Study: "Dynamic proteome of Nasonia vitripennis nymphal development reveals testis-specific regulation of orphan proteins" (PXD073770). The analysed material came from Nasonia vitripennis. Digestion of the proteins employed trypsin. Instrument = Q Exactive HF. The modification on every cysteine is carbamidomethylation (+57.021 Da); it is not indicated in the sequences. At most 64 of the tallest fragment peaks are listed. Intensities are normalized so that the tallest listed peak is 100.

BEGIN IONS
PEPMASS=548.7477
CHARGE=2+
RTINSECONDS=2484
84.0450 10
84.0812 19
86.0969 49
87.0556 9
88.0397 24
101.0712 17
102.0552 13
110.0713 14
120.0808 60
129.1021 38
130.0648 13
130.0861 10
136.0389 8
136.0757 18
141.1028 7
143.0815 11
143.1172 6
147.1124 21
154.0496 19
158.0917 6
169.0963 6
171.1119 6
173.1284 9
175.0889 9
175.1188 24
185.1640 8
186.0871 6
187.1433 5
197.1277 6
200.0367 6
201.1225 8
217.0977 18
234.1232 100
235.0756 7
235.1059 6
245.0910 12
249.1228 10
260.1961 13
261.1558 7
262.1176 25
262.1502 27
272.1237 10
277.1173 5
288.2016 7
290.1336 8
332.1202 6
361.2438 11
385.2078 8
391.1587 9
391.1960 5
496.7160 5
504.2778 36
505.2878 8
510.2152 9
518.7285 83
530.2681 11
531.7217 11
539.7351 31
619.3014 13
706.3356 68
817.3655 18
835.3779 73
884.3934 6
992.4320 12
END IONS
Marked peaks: 234.1232 a2, 835.3779 y7, 706.3356 y6, 120.0808 imm. F, 86.0969 imm. L/I, 504.2778 y4, 539.7351 precursor-H2O^2, 262.1502 y2, 262.1176 b2, 88.0397 imm. D, 175.1188 y1, 817.3655 y7-H2O, 102.0552 imm. E, 619.3014 y5, 245.0910 b2-NH3, 249.1228 internal-FE-CO, 84.0450 imm. E-H2O, 87.0556 a1, 391.1587 b3, 158.0917 y1-NH3, 391.1960 y3, 277.1173 internal-FE
Interpretation: NFESDLESR
Estimated confidence: confident, 99%
Other contenders: none
Modifications: none
Explained intensity: 55%
Cleavages seen: 7 of 8
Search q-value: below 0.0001
Protein: Microtubule-actin cross-linking factor 1 (A0A7M7Q4I4)
Residues: 7371-7379
Neutral mass: 1095.481 Da